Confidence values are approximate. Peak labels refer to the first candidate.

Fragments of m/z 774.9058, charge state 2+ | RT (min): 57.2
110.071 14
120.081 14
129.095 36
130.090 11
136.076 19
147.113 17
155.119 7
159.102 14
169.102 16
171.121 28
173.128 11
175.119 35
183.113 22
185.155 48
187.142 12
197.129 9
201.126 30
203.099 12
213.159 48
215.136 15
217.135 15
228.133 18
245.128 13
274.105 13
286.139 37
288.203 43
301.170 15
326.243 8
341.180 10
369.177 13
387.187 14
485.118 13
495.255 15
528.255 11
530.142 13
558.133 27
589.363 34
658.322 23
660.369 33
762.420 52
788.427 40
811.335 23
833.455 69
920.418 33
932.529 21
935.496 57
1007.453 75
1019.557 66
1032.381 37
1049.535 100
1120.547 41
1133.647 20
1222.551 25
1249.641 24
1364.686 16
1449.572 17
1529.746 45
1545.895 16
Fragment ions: 175.119 [y1 +R], 288.203 [y2 +L], 660.369 [y6], 788.427 [y7 +Q], 935.496 [y8 +F], 1049.535 [y9 +N], 1249.641 [y11 +SI], 387.187 [b4], 369.177 [b4-H2O], 274.105 [int. GES], 120.081 [imm. F]
Peptide: LGESINFQASVDLR
Certainty: 0.99
Formula: C67H109N19O23
Calculated mass: 1547.7944 Da
Precursor mass error: +1.7 ppm
Explained intensity: 25%
Bonds covered: 8 of 13
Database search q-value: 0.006
Source protein: Zona pellucida sperm-binding protein 3 (AOXY_G29613, A0AAD8FTQ6)
Residues: 280-293
Residues the ladder does not order: L1-E3, A9-D12

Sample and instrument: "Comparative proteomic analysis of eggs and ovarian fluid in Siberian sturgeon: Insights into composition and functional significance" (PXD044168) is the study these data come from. Taxonomy: Acipenser baerii. enzyme=trypsin. Spectrometer: Orbitrap Exploris 480.